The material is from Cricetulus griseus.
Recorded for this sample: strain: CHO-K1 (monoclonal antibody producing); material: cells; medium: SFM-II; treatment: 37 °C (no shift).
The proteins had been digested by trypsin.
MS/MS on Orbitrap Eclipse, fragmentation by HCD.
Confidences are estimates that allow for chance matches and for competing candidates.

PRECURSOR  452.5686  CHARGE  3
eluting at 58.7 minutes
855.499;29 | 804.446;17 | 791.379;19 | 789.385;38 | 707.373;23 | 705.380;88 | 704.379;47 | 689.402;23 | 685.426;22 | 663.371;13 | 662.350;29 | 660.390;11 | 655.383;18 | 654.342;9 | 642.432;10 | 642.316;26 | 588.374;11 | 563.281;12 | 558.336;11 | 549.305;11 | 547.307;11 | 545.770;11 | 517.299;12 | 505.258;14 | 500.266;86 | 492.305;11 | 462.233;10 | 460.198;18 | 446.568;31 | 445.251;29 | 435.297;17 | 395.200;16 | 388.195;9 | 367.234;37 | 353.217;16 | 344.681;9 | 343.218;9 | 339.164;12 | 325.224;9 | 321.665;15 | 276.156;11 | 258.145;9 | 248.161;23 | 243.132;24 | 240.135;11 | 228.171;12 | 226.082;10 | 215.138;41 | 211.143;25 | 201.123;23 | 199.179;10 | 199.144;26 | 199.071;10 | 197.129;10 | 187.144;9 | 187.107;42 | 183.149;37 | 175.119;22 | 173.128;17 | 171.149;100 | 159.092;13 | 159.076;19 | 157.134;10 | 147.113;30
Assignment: QDIPLFHQETK
P(correct): 99%
PTMs: none
Elemental formula: C61H94N16O19
Monoisotopic mass: 1354.6881 Da
Error: -3.1 ppm
From protein: Kinectin 1 (Ktn1, A0A8C2MDD5)
Location: 191-201
Peak identities: 500.27 = y8++; 789.39 = y6; 446.57 = prec-H2O+++; 147.11 = y1; 642.32 = y5; 248.16 = y2; 395.20 = y6++; 321.67 = y5++; 505.26 = y4; 339.16 = b3-H2O; 549.31 = b5-H2O; 545.77 = b9-H2O++; 226.08 = b2-H2O